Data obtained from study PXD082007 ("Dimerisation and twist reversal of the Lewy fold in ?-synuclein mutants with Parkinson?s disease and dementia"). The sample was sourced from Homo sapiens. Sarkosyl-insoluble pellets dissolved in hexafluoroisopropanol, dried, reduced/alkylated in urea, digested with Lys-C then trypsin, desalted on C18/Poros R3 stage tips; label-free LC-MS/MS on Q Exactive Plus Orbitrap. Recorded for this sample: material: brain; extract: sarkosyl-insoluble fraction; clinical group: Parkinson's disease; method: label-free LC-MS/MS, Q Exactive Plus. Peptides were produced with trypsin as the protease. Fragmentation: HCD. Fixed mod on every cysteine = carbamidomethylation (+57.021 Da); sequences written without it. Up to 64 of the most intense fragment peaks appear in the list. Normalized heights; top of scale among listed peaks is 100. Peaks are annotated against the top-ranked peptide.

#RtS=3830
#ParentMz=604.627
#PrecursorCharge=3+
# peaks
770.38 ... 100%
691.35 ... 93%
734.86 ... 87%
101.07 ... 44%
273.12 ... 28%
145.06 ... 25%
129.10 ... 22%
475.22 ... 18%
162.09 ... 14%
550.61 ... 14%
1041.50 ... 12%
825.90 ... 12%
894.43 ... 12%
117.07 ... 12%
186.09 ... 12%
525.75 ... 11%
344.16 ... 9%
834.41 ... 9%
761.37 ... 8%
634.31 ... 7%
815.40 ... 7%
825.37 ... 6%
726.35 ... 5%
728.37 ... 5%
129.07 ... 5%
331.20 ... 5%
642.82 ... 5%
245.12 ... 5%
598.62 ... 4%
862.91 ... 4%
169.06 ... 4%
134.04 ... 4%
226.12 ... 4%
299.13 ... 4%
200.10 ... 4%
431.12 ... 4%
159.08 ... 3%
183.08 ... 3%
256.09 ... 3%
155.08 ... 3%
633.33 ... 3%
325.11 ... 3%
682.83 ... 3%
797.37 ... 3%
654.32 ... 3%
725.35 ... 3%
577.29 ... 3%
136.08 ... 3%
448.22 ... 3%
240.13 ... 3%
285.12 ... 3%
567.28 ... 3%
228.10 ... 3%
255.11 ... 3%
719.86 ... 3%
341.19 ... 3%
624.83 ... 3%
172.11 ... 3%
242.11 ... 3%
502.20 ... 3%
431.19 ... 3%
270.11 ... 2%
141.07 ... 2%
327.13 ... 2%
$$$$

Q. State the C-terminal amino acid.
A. Residue: aspartate (D).

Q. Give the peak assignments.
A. y1 +D 134.04, y4 +PPF 475.22, y6 +PR 728.37, y7 +S 815.40, y9 +PE 1041.50, y11++ +SR 642.82, y12++ +P 691.35, y13++ +S 734.86, y14++ +A 770.38, y15++ +Q 834.41, y16++ +G 862.91, b2 +SG 145.06, b3 +Q 273.12, b4 +A 344.16, b5 +S 431.19, y12-NH3++ 682.83, y13-NH3++ 726.35, y14-H2O++ 761.37, y15-NH3++ 825.90, b3-H2O 255.11, b3-NH3 256.09, b4-NH3 327.13, a2 117.07, a3 245.12, p-H2O+++ 598.62, AS-H2O internal 141.07, AS internal 159.08, QA-CO internal 172.11, GQ internal 186.09, QA internal 200.10, PSR internal 341.19, PSRPE internal 567.28, PSRPES internal 654.32, Imm-Q 101.07

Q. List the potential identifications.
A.
1. SGQASPSRPESPRPPFD	confident